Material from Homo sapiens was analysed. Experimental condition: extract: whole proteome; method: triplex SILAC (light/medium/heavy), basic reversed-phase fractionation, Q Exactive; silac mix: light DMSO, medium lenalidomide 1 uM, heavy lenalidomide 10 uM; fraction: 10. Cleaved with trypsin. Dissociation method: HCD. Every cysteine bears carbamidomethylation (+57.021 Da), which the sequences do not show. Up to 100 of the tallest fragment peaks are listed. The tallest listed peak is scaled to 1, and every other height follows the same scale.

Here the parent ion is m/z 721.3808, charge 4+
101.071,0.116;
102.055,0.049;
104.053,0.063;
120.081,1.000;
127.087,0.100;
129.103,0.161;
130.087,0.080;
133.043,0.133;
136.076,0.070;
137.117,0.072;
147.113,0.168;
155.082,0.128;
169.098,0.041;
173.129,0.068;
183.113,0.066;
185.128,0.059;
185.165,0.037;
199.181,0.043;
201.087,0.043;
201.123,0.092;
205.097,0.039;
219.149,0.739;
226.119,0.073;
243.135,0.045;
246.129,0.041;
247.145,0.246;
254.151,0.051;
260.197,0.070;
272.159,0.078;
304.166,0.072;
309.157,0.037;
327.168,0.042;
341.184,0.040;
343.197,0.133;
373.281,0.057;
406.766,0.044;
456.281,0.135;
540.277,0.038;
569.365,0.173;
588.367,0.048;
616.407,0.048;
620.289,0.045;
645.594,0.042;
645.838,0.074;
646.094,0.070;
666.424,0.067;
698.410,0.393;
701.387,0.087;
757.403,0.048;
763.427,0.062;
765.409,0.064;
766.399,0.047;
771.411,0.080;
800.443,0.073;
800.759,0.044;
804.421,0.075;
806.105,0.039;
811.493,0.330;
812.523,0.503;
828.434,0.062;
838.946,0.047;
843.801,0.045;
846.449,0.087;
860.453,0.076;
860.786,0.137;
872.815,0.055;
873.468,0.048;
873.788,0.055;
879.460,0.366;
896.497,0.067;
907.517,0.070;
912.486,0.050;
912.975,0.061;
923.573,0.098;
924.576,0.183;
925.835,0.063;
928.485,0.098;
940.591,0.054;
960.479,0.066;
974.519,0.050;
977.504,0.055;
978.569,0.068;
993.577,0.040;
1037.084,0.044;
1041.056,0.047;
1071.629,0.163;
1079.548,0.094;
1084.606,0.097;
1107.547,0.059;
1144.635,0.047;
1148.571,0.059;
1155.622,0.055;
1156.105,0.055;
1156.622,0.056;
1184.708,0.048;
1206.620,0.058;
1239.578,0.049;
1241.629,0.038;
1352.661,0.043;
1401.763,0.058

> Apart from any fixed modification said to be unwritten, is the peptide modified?
No, there is none to report.

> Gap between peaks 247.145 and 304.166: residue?
Taking the difference yields 57.021, in agreement with glycine (G), residue mass 57.021.

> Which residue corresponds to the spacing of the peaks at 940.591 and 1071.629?
The separation is 131.038, consistent with methionine (M) at residue mass 131.040.

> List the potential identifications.
VFGPATTQKEFFQGCIMQPVKDLLK
Probability correct: 99%
Alternatives: nothing close

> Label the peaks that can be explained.
120.081 imm(F); 219.149 a2; 812.523 y7; 879.460 y23+++; 247.145 b2; 147.113 y1; 1071.629 y9; 129.103 y1-H2O; 860.786 y22+++ isotope; 456.281 internal-VKDL; 343.197 internal-VKD; 133.043 imm(C(cam)); 155.082 internal-GP; 101.071 imm(Q); 127.087 internal-GP-CO; 928.485 y24+++; 701.387 y12++; 130.087 y1-NH3; 860.453 y22+++; 804.421 y20+++; 226.119 internal-QP; 304.166 b3; 260.197 y2; 666.424 internal-PVKDLL; 765.409 y13++; 104.053 imm(M); 1206.620 b11; 1401.763 y12; 373.281 y3; 1155.622 y19++; 940.591 y8; 912.486 y15++; 102.055 imm(E); 616.407 y5; 1184.708 y10; 1041.056 y17++; 838.946 y14++; 406.766 y7++; 327.168 internal-GPAT; 645.594 y22++++; 169.098 internal-PA; 205.097 internal-FG